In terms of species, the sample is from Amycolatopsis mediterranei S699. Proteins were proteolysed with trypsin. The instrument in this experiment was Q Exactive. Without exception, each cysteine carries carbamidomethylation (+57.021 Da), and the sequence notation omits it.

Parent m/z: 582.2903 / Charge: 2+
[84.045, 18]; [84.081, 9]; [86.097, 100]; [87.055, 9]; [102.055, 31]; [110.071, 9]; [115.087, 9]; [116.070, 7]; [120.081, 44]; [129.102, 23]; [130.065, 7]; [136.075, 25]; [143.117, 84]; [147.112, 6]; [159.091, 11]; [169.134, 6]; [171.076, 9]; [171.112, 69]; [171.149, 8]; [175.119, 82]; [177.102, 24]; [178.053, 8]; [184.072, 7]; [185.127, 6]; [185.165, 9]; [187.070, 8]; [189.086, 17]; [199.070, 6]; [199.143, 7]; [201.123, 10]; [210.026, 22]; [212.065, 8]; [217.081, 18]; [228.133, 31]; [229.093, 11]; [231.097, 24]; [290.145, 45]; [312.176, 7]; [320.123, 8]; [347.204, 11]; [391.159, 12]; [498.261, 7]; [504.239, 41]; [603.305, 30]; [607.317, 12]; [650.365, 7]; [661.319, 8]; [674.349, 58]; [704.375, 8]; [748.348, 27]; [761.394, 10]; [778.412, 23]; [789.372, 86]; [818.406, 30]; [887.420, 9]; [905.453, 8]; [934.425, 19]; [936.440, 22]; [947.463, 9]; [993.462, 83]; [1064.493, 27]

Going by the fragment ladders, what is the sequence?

A precursor at m/z 582.2903 with charge 2+ means a neutral mass of 1162.566 Da.

Series: y; read from: C-terminus; start: water plus a proton (19.018):
y1 175.119: +156.101 = R
y2 290.145: +115.026 = D
y4 504.239: +214.094 = a gap, perhaps D + V
y5 603.305: +99.066 = V
y6 674.349: +71.044 = A
y7 789.372: +115.023 = D
y8 936.440: +147.068 = F
y9 993.462: +57.022 = G
y10 1064.493: +71.031 = A
Last y ion to MH+: 99.08 = V

With a proton (1.007) as the starting point, the b ladder from the N-terminus reads:
b2 171.112: +170.105 = a gap, perhaps A + V, or G + L/I
b3 228.133: +57.021 = G

Sequence with mass gaps: VAGFDAV{214.094}DR.

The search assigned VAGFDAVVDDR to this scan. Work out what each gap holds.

214.094 = VD (calculated 214.095)
Peptide mass: 1162.562 Da (calculated).

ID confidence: 99%
Peaks accounted for: [(120.081, "immonium F"), (143.117, "a2"), (171.112, "b2"), (171.149, "int(VV-CO)"), (175.119, "y1"), (187.070, "int(DA)"), (199.143, "int(VV)"), (228.133, "b3"), (290.145, "y2"), (320.123, "int(GFD)"), (391.159, "int(AGFD)"), (504.239, "y4"), (603.305, "y5"), (674.349, "y6"), (789.372, "y7"), (936.440, "y8"), (993.462, "y9"), (1064.493, "y10")]